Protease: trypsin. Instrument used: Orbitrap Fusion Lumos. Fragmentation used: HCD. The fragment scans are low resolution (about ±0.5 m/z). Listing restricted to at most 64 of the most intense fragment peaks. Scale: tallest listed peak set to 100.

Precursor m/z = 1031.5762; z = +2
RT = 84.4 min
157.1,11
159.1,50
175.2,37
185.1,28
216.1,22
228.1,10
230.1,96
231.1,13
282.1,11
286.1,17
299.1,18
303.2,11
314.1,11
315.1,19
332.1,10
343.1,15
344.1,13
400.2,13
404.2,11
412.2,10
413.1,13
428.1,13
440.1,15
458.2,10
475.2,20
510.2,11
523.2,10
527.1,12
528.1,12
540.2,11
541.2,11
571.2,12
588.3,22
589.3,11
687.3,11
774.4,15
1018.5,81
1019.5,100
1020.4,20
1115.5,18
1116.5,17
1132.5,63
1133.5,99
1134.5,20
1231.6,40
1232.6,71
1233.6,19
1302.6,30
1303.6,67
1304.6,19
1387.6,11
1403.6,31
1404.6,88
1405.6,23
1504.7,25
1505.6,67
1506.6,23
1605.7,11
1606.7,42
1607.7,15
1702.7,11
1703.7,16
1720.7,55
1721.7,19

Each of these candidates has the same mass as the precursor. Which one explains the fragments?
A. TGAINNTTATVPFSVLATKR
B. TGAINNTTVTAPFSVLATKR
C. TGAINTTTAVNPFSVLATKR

C, namely TGAINTTTAVNPFSVLATKR.

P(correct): 99%
Peaks accounted for:
y1	175.2
y2	303.2
y3	404.2
y4	475.2
y5	588.3
y6	687.3
y7	774.4
y9	1018.5
y10	1132.5
y11	1231.6
y12	1302.6
y13	1403.6
y14	1504.7
y15	1605.7
b2	159.1
b3	230.1
b4	343.1
y4-NH3	458.2
y5-NH3	571.2
y10-NH3	1115.5
y16-NH3	1702.7
b5-NH3	440.1
b6-H2O	540.2
a4	315.1
y5 13C	589.3